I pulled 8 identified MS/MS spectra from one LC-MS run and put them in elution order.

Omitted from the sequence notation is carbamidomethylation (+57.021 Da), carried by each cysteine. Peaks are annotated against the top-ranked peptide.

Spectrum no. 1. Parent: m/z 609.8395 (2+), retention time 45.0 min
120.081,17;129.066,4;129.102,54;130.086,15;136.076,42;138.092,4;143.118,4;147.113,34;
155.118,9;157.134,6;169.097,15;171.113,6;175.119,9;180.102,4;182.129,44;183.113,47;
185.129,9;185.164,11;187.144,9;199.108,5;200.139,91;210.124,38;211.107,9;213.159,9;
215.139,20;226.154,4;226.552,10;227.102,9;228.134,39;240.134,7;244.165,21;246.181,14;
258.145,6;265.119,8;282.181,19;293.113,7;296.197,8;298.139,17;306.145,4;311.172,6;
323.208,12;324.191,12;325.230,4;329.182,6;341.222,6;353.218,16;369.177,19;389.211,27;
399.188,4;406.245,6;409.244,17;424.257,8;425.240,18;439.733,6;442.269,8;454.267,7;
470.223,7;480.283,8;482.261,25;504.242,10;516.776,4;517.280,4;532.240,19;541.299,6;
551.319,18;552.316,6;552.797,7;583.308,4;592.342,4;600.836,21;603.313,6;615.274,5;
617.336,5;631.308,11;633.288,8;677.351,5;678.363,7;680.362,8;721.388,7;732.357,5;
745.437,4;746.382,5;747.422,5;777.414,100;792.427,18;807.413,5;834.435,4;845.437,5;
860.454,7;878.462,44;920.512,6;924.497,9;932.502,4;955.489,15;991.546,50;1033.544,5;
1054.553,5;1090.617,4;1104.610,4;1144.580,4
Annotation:
- 147.113: y1
- 246.181: y2
- 409.244: y3
- 480.283: y4
- 551.319: y5
- 680.362: y6
- 777.414: y7
- 389.211: y7^2+
- 878.462: y8
- 439.733: y8^2+
- 991.546: y9
- 1090.617: y10
- 228.134: b2
- 341.222: b3
- 442.269: b4
- 129.102: y1-H2O
- 130.086: y1-NH3
- 860.454: y8-H2O
- 210.124: b2-H2O
- 211.107: b2-NH3
- 323.208: b3-H2O
- 324.191: b3-NH3
- 424.257: b4-H2O
- 425.240: b4-NH3
- 721.388: b7-H2O
- 792.427: b8-H2O
- 955.489: b9-H2O
- 1054.553: b10-H2O
- 200.139: a2
- 600.836: prec-H2O^2+
- 171.113: TP-CO internal
- 185.164: VI-CO internal
- 187.144: IT-CO internal
- 199.108: TP internal
- 213.159: VI internal
- 215.139: IT internal
- 227.102: PE internal
- 298.139: PEA internal
- 306.145: AAY internal
- 369.177: PEAA internal
- 399.188: TPEA internal
- 532.240: PEAAY internal
- 631.308: PEAAYV internal
- 136.076: Imm-Y
Leading candidate: QVITPEAAYVK
Confidence in the match: almost certain, 99%

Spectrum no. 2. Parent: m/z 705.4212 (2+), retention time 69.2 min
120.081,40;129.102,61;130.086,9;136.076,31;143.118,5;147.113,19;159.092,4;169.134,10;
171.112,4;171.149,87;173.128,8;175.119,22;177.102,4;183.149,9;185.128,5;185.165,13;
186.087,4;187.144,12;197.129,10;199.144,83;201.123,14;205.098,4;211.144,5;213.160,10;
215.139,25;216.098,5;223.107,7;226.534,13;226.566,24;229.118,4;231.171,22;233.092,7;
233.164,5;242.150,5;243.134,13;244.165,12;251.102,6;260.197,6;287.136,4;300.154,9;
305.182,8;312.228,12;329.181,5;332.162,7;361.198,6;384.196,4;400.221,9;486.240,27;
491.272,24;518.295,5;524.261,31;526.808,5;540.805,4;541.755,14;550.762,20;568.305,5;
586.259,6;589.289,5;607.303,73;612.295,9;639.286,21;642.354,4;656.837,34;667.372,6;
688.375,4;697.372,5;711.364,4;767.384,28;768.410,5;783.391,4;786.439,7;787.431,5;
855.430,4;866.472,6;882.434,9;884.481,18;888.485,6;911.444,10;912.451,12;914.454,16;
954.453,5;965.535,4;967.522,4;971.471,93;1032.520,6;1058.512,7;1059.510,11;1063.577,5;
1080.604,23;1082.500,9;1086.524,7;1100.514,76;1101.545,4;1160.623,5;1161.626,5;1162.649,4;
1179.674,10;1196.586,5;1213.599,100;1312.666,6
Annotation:
- 231.171: y2
- 215.139: b2
- 329.181: b3
- 400.221: b4
- 884.481: b8
- 491.272: b9^2+
- 1080.604: b10
- 540.805: b10^2+
- 1179.674: b11
- 213.160: y2-H2O
- 312.228: y3-H2O
- 197.129: b2-H2O
- 866.472: b8-H2O
- 1063.577: b10-NH3
- 1162.649: b11-NH3
- 187.144: a2
Leading candidate: ITNALKNEPVVVL
Confidence in the match: highly likely, 85%

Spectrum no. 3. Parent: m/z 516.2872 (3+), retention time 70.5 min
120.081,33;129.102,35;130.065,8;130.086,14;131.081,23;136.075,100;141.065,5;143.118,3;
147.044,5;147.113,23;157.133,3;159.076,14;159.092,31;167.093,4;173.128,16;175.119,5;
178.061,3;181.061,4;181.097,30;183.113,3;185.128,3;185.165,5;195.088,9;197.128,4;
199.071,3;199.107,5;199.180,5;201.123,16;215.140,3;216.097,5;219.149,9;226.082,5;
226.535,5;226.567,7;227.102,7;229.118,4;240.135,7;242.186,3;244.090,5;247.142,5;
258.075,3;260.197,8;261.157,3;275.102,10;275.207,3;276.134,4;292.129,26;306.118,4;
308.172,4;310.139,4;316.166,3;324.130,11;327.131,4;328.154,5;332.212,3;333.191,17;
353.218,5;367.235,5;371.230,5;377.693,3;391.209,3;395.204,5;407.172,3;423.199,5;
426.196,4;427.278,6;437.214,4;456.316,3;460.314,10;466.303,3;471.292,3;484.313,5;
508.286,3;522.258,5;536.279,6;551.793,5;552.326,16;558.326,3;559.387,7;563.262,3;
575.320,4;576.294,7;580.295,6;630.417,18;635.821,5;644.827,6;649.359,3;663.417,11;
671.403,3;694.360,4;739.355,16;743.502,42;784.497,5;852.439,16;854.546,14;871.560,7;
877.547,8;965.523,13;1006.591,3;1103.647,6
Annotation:
- 147.113: y1
- 275.207: y2
- 663.417: y6
- 332.212: y6^2+
- 877.547: y8
- 1006.591: y9
- 1103.647: y10
- 552.326: y10^2+
- 244.090: b2
- 129.102: y1-H2O
- 130.086: y1-NH3
- 226.082: b2-H2O
- 327.131: b3-H2O
- 426.196: b4-H2O
- 216.097: a2
- 120.081: Imm-F
Leading candidate: NETVPETIFGALKK
Confidence in the match: highly likely, 95%

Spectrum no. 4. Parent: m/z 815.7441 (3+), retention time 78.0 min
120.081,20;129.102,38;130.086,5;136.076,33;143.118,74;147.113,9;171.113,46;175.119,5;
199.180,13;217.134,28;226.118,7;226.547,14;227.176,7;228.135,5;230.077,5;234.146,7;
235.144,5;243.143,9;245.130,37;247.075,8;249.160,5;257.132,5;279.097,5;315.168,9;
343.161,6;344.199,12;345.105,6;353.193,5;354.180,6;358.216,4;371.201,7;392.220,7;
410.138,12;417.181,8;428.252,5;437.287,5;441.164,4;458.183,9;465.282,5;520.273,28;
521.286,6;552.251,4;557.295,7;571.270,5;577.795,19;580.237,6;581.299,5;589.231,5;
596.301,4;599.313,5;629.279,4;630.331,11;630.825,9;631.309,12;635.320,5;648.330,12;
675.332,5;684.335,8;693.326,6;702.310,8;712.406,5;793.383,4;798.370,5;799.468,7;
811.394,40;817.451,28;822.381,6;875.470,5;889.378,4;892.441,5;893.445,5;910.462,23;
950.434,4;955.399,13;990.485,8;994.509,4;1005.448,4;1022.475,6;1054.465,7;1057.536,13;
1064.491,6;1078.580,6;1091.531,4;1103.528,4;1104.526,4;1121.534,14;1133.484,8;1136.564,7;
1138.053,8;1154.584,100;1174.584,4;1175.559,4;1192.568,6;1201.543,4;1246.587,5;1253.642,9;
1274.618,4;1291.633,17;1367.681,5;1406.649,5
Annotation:
- 147.113: y1
- 234.146: y2
- 392.220: y4
- 520.273: y6
- 648.330: y7
- 811.394: y8
- 910.462: y9
- 1057.536: y10
- 1154.584: y11
- 577.795: y11^2+
- 1253.642: y12
- 1138.053: y20^2+
- 171.113: b2
- 417.181: b4
- 580.237: b5
- 693.326: b6
- 822.381: b7
- 950.434: b8
- 1064.491: b9
- 1192.568: b10
- 1291.633: b11
- 129.102: y1-H2O
- 130.086: y1-NH3
- 630.331: y7-H2O
- 631.309: y7-NH3
- 793.383: y8-H2O
- 892.441: y9-H2O
- 893.445: y9-NH3
- 1136.564: y11-H2O
- 1175.559: b10-NH3
- 1274.618: b11-NH3
- 143.118: a2
- 552.251: a5
- 217.134: PF-CO internal
- 245.130: PF internal
- 247.075: MD internal
- 279.097: DY internal
- 344.199: VPF internal
- 371.201: QNK internal
- 410.138: MDY internal
- 635.320: PFVYQ internal
- 120.081: Imm-F
- 136.076: Imm-Y
Leading candidate: AVMDYLEQNKVPFVYQGAGTSK
Confidence in the match: almost certain, 99%

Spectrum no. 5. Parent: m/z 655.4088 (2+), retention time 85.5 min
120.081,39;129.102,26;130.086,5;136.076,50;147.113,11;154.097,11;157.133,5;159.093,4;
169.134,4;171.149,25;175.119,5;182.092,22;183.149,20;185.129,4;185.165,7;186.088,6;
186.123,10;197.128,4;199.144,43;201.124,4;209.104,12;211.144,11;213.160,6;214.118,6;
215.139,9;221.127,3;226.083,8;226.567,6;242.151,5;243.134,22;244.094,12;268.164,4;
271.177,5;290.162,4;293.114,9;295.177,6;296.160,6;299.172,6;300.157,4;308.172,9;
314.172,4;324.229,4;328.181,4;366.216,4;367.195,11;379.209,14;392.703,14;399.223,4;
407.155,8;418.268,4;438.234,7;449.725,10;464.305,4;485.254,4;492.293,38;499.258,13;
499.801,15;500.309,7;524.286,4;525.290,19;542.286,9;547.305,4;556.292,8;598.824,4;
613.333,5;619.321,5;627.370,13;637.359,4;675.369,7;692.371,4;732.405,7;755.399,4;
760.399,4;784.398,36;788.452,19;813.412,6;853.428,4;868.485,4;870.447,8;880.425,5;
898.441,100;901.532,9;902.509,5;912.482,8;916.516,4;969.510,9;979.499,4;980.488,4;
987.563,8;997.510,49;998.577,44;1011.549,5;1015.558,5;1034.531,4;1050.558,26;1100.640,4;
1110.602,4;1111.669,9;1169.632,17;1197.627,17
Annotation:
- 147.113: y1
- 418.268: y4
- 547.305: y5
- 675.369: y6
- 788.452: y7
- 901.532: y8
- 998.577: y9
- 499.801: y9^2+
- 1111.669: y10
- 199.144: b2
- 129.102: y1-H2O
- 130.086: y1-NH3
- 171.149: a2
Leading candidate: VVLPILQETGLK
Confidence in the match: almost certain, 99%

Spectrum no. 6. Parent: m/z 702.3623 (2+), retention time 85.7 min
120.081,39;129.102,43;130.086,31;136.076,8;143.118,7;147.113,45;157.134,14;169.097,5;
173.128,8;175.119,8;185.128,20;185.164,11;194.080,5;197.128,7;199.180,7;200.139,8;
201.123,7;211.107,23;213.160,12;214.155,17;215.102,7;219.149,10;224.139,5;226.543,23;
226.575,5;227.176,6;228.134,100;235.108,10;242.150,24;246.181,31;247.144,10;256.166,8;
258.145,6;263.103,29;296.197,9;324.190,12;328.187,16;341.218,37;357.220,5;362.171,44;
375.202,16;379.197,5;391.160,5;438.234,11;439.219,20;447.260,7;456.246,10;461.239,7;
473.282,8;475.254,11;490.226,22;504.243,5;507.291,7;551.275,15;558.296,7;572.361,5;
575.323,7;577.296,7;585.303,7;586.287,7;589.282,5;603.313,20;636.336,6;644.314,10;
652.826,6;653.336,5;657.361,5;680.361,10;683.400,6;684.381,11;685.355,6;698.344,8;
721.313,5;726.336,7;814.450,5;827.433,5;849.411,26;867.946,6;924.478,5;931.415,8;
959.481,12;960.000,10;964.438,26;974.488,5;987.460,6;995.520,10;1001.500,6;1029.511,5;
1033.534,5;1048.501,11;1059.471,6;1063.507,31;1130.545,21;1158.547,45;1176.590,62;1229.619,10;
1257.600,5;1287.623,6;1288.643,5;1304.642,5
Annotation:
- 147.113: y1
- 246.181: y2
- 680.361: y6
- 827.433: y7
- 964.438: y8
- 1063.507: y9
- 1176.590: y10
- 1304.642: y11
- 652.826: y11^2+
- 228.134: b2
- 341.218: b3
- 577.296: b5
- 1158.547: b10
- 129.102: y1-H2O
- 130.086: y1-NH3
- 1287.623: y11-NH3
- 644.314: y11-NH3^2+
- 211.107: b2-NH3
- 324.190: b3-NH3
- 200.139: a2
- 1130.545: a10
- 185.164: LV-CO internal
- 213.160: LV internal
- 214.155: QL-CO internal
- 242.150: QL internal
- 120.081: Imm-F
Leading candidate: VQLVDFGTFEVK with a sodium ion in place of a proton (+21.982 Da) (unlocalised)
Confidence in the match: highly likely, 90%

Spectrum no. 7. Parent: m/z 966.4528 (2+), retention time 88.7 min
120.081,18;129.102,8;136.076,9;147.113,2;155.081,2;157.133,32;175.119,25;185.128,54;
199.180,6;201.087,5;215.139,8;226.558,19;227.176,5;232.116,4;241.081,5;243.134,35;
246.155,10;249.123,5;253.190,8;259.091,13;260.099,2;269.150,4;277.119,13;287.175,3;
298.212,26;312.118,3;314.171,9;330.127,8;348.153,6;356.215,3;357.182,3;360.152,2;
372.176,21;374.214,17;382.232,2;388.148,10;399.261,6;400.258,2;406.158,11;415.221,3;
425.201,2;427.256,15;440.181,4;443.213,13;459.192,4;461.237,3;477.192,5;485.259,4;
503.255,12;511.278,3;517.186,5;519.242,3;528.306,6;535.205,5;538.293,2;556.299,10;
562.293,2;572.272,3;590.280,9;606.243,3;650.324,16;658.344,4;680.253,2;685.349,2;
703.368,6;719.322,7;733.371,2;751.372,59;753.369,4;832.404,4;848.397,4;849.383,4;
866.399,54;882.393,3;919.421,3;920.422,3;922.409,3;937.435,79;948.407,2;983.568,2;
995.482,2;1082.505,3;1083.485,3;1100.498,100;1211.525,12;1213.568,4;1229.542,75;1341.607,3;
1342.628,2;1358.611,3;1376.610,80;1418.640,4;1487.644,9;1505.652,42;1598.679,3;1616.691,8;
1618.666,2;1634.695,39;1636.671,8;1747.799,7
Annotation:
- 175.119: y1
- 246.155: y2
- 374.214: y3
- 503.255: y4
- 650.324: y5
- 751.372: y6
- 866.399: y7
- 937.435: y8
- 1100.498: y9
- 1229.542: y10
- 1376.610: y11
- 1505.652: y12
- 1634.695: y13
- 185.128: b2
- 298.212: b3
- 427.256: b4
- 556.299: b5
- 703.368: b6
- 832.404: b7
- 919.421: y8-H2O
- 1211.525: y10-H2O
- 1358.611: y11-H2O
- 1487.644: y12-H2O
- 1616.691: y13-H2O
- 685.349: b6-H2O
- 157.133: a2
- 399.261: a4
- 528.306: a5
- 199.180: LI-CO internal
- 215.139: IE-CO internal
- 227.176: LI internal
- 241.081: EE-H2O internal
- 243.134: IE internal
- 249.123: TF internal
- 259.091: EE internal
- 277.119: EF internal
- 356.215: LIE internal
- 372.176: IEE internal
- 388.148: EEF-H2O internal
- 406.158: EEF internal
- 440.181: FEY internal
- 485.259: LIEE internal
- 519.242: IEEF internal
- 535.205: EEFE internal
- 120.081: Imm-F
- 136.076: Imm-Y
- 920.422: y8-H2O iso1
Leading candidate: ALIEEFEYADTFEQAR
Confidence in the match: almost certain, 99%

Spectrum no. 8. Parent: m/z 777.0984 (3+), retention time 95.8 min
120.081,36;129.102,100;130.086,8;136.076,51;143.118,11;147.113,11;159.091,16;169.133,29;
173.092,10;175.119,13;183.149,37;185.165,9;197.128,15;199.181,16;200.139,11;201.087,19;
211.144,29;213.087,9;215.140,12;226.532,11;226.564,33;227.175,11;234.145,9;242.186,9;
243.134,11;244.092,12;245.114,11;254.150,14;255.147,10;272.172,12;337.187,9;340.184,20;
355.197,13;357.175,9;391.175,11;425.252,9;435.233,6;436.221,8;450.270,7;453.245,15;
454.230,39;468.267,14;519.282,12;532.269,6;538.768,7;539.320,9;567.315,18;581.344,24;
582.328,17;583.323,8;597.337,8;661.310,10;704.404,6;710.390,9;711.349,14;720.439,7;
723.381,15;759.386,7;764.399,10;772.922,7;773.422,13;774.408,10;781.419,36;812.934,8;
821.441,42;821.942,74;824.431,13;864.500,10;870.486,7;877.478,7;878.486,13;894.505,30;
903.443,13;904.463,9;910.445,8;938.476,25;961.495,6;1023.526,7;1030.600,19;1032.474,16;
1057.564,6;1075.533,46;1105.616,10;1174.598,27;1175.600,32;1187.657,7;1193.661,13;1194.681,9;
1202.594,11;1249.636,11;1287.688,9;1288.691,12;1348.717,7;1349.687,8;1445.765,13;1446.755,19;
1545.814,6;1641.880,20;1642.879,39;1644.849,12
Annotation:
- 391.175: y4
- 519.282: y5
- 781.419: y7
- 910.445: y8
- 1023.526: y9
- 227.175: b2
- 720.439: b7
- 1030.600: b10
- 1193.661: b11
- 597.337: b11^2+
- 199.181: a2
- 136.076: Imm-Y
Leading candidate: ILLVHGSPVNYLLEYVKPSTS
Confidence in the match: highly likely, 85%

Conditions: The sample was taken from Fervidobacterium pennivorans DSM 9078. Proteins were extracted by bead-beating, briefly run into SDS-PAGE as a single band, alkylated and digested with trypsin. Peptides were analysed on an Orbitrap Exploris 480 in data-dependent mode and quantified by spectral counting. Sample conditions: strain: DSM 9078; genome: CP003260. Enzyme used for proteolysis: trypsin. The data come from Orbitrap Exploris 480.